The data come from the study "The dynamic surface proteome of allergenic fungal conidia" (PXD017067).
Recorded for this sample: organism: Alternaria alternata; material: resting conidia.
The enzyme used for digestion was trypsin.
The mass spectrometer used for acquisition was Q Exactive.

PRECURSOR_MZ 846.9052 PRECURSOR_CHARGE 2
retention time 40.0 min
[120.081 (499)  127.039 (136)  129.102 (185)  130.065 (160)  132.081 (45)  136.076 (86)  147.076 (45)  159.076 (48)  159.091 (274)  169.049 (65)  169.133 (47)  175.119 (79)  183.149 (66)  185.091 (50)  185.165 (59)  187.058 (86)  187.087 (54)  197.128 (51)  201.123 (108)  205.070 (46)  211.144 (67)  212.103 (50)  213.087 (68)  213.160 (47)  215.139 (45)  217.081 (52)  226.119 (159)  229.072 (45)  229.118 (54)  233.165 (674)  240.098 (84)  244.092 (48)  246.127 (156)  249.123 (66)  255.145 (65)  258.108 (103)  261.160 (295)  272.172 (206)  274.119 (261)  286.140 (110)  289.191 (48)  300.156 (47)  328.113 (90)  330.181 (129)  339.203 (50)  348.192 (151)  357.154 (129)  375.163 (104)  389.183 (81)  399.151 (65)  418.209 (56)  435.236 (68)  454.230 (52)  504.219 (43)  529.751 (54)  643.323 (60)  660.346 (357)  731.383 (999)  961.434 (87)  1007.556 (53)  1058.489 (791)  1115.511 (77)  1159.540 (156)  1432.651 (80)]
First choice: FISWTPDDAPQYPR
Confidence in the match: 99%
PTMs: none
Matched intensity: 70%
Cleavages seen: 10 of 13
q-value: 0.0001
Order taken from the database: F1-I2, P10-Q11
Peak annotations:
[120.081 (499)[F immonium]  127.039 (136)[?]  129.102 (185)[?]  130.065 (160)[?]  132.081 (45)[?]  136.076 (86)[Y immonium]  147.076 (45)[?]  159.076 (48)[?]  159.091 (274)[W immonium]  169.049 (65)[?]  169.133 (47)[?]  175.119 (79)[y1]  183.149 (66)[?]  185.091 (50)[internal PD-CO]  185.165 (59)[?]  187.058 (86)[?]  187.087 (54)[?]  197.128 (51)[?]  201.123 (108)[internal IS]  205.070 (46)[?]  211.144 (67)[?]  212.103 (50)[?]  213.087 (68)[internal PD]  213.160 (47)[?]  215.139 (45)[?]  217.081 (52)[?]  226.119 (159)[internal PQ]  229.072 (45)[?]  229.118 (54)[?]  233.165 (674)[a2]  240.098 (84)[?]  244.092 (48)[?]  246.127 (156)[?]  249.123 (66)[?]  255.145 (65)[y2-NH3]  258.108 (103)[?]  261.160 (295)[b2]  272.172 (206)[y2]  274.119 (261)[internal SW]  286.140 (110)[?]  289.191 (48)[?]  300.156 (47)[?]  328.113 (90)[internal PDD]  330.181 (129)[b3-H2O]  339.203 (50)[?]  348.192 (151)[b3]  357.154 (129)[?]  375.163 (104)[?]  389.183 (81)[internal PQY]  399.151 (65)[internal PDDA]  418.209 (56)[y3-NH3]  435.236 (68)[y3]  454.230 (52)[?]  504.219 (43)[?]  529.751 (54)[y9++]  643.323 (60)[y5-NH3]  660.346 (357)[y5]  731.383 (999)[y6]  961.434 (87)[y8]  1007.556 (53)[?]  1058.489 (791)[y9]  1115.511 (77)[?]  1159.540 (156)[y10]  1432.651 (80)[y12]]